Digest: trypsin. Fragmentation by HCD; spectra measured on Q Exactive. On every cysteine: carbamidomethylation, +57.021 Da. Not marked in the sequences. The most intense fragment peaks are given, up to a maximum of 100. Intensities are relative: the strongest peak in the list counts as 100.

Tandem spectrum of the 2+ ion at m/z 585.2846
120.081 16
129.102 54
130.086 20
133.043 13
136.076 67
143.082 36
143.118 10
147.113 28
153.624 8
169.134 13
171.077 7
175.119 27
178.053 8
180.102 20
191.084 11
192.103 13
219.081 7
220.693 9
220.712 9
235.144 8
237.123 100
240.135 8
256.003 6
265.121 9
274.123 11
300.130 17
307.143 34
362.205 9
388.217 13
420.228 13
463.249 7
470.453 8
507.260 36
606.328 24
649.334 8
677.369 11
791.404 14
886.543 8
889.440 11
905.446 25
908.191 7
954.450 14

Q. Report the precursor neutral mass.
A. That works out to 1168.555 Da: (m/z − 1.00728) × 2.

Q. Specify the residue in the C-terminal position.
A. Residue: lysine (K).

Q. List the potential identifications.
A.
1) TYNNAVSLCK | 0.99

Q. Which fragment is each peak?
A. 147.113 y1, 307.143 y2, 420.228 y3, 507.260 y4, 606.328 y5, 677.369 y6, 791.404 y7, 905.446 y8, 265.121 b2, 129.102 y1-H2O, 130.086 y1-NH3, 237.123 a2, 274.123 int LC, 300.130 int NNA, 133.043 imm C(cam), 136.076 imm Y

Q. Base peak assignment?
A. The peak at m/z 237.123 is a2: the first 2 residues (TY), charge 1+, minus CO.